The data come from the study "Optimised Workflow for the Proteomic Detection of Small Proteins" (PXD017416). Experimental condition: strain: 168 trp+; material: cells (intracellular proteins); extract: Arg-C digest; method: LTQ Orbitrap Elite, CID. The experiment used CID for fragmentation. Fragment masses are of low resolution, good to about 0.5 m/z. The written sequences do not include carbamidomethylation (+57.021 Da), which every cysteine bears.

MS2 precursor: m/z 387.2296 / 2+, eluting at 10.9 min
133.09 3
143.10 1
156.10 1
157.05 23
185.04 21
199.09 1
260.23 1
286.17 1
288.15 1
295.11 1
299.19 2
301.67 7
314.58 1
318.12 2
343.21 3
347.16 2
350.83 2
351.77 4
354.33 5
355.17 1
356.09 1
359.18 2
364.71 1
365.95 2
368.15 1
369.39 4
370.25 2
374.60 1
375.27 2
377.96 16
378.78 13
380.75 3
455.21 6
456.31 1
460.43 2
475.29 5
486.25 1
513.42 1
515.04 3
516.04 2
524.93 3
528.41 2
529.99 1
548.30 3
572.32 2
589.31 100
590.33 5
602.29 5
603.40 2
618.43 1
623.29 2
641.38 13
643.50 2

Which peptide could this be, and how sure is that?
AINKTLN [confident, 99%]

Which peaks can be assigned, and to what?
133.09 (y1) | 157.05 (a2) | 185.04 (b2) | 299.19 (b3) | 351.77 (y6^2+) | 377.96 (precursor-H2O^2+) | 475.29 (y4) | 589.31 (y5) | 590.33 (y5 iso1) | 641.38 (b6)

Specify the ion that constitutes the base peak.
The m/z 589.31 peak is y5, meaning the last 5 residues (NKTLN), charge 1+.

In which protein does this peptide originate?
Chemotaxis protein CheY (cheY, P24072), residues 114 to 120.

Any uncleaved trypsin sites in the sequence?
The number of missed sites is 1: after K4.